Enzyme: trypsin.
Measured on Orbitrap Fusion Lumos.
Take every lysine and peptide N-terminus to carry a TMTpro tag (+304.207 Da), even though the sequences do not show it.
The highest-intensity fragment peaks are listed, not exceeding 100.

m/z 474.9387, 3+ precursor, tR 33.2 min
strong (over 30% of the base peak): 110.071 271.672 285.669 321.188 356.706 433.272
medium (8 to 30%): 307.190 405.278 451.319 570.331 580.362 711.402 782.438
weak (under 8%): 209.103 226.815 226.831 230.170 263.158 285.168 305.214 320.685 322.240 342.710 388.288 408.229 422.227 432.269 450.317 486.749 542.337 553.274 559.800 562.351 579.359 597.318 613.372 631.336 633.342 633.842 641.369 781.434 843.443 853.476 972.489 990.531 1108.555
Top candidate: QHAAMEK
ID confidence: 99%
Alternatives: none
PTMs: only the fixed ones
Formula: C49[13C]14H105N13[15N]4O17S
Monoisotopic mass: 1421.7946 Da
Mass error: -0.2 ppm
Bonds covered: 6 of 6
Order taken from the database: none
Marked peaks:
| m/z | ion |
|---|---|
| 451.319 | y_1 +K |
| 580.362 | y_2 +E |
| 711.402 | y_3 +M |
| 782.438 | y_4 +A |
| 853.476 | y_5 +A |
| 990.531 | y_6 +H |
| 433.272 | b_1 +Q |
| 570.331 | b_2 +H |
| 285.669 | b_2^2 |
| 641.369 | b_3 +A |
| 321.188 | b_3^2 |
| 356.706 | b_4^2 +A |
| 843.443 | b_5 +M |
| 422.227 | b_5^2 |
| 972.489 | b_6 +E |
| 486.749 | b_6^2 |
| 562.351 | y_2-H2O |
| 405.278 | a_1 |
| 542.337 | a_2 |
| 613.372 | a_3 |
| 209.103 | HA internal |
| 110.071 | imm H |
| 305.214 | intact tag |